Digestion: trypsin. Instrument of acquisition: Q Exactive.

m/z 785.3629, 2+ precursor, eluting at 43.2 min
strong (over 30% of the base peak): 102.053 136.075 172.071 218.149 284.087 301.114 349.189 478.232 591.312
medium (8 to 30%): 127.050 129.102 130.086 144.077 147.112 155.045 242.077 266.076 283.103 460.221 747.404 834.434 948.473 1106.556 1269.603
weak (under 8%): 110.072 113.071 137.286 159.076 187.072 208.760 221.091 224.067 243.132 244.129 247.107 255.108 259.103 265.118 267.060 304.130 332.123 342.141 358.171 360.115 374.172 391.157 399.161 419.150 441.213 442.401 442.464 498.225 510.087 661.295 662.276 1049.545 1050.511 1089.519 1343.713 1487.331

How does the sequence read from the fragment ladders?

Neutral mass 1568.711 Da (precursor m/z 785.3629, 2+).

y ions in order from the C-terminus, measured from water plus a proton (19.018):
y1 147.112: +128.094 = K
y2 218.149: +71.037 = A
y3 349.189: +131.040 = M
y4 478.232: +129.043 = E
y5 591.312: +113.080 = L/I
y 747.404: +156.092 = tentatively R, or G + V, order unknown
y 834.434: +87.030 = S
y 948.473: +114.039 = N
y 1106.556: +158.083 = tentatively A + S, or G + T, order unknown
y 1269.603: +163.047 = Y
Subtracting the last y ion from MH+: 300.12 = tentatively H + Y, or N + W, order unknown

b fragments, read from the N-terminus, starting with one proton (1.007):
b2 172.071: +171.064 = tentatively G + N, order unknown
b3 301.114: +129.043 = E

Together the steps give (171.064 Da)EY(158.083 Da)NS(156.092 Da)LEMAK, with each open stretch written as its mass. L stands for leucine or isoleucine, which have the same mass.

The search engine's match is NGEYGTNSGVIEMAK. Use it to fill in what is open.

The gap of 171.064 is NG, calculated 171.064.
The gap of 158.083 is GT, calculated 158.069.
The gap of 156.092 is GV, calculated 156.090.
The whole peptide comes to 1568.714 Da, against 1568.711 measured.

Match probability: 0.99
Fragment ions:
- b3, 301.114
- b2, 172.071
- Imm-Y, 136.075
- Imm-E, 102.053
- y3, 349.189
- b3-17, 284.087
- y5, 591.312
- y4, 478.232
- y2, 218.149
- y11, 1106.556
- y1, 147.112
- y1-18, 129.102
- b2-17, 155.045
- y7, 747.404
- y8, 834.434
- a2, 144.077
- y9, 948.473
- y1-17, 130.086
- y12, 1269.603
- y4-18, 460.221
- b3-18, 283.103
- y11-17, 1089.519
- IE internal, 243.132
- YG internal, 221.091
- GE internal, 187.072
- EMA internal, 332.123
- NSGV internal, 358.171
- GT internal, 159.076
- SGV internal, 244.129
- NSG internal, 259.103
- IEM internal, 374.172